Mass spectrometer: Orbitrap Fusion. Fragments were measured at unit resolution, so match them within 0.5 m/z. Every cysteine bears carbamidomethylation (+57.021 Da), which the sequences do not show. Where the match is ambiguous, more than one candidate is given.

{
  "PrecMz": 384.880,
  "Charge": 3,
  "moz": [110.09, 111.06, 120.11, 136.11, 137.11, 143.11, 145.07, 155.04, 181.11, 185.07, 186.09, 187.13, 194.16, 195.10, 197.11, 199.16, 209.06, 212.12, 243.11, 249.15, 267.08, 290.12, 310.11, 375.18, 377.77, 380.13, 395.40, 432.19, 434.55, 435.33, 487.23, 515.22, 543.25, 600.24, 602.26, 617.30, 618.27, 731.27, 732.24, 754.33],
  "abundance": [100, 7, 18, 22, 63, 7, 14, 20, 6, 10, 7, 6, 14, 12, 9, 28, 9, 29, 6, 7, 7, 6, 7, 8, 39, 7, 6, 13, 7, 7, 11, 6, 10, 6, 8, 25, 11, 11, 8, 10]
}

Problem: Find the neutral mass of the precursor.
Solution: Neutral mass = 3 × (m/z − 1.00728) = 1151.618 Da.

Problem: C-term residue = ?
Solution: Residue: lysine (K).

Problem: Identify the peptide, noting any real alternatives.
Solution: LLTAHGQGYGK[Label:13C(6)15N(2)] (confidence 99%)

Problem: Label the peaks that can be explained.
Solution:
110.09 → immonium H
136.11 → immonium Y
137.11 → y1-H2O+
155.04 → y1+
194.16 → y2-H2O+
199.16 → a2+
209.06 → b2-H2O+
212.12 → y2+
375.18 → y3+
377.77 → y7++
432.19 → y4+
543.25 → y5-NH3+
600.24 → y6-NH3+
617.30 → y6+
618.27 → y6+ iso1
754.33 → y7+

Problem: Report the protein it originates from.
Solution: Trafficking protein particle complex subunit 12 (TRAPPC12, Q8WVT3), residues 403 to 413.

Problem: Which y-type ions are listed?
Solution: y1, y2, y3, y4, y6 and y7.